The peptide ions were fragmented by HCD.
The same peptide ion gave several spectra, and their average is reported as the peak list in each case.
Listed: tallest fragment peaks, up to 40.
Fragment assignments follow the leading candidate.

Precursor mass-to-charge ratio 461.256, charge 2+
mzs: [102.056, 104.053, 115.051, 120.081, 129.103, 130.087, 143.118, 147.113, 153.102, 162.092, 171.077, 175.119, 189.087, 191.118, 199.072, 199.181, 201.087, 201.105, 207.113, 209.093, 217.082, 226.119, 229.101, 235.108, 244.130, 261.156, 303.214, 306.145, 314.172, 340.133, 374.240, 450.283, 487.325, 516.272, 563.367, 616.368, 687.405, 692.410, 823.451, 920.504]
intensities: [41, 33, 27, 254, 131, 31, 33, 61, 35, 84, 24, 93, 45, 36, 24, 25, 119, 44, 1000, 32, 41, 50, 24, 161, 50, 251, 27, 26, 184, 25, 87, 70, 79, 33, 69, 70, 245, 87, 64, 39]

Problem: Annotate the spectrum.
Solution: 102.056: imm(E); 120.081: imm(F); 129.103: y1-H2O; 130.087: y1-NH3; 147.113: y1; 201.087: internal AE; 207.113: a2; 235.108: b2; 244.130: y2-NH3; 261.156: y2; 306.145: b3; 314.172: internal AEL; 374.240: y3; 487.325: y4; 616.368: y5; 687.405: y6

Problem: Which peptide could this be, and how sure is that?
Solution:
1. SFAELINK, probability 0.99

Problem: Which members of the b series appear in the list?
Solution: b2 and b3.

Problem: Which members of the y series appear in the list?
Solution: y1, y2, y3, y4, y5 and y6.

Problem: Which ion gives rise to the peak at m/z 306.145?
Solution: The ion observed at m/z 306.145 is b3. It represents the first 3 residues (SFA), charge 1+.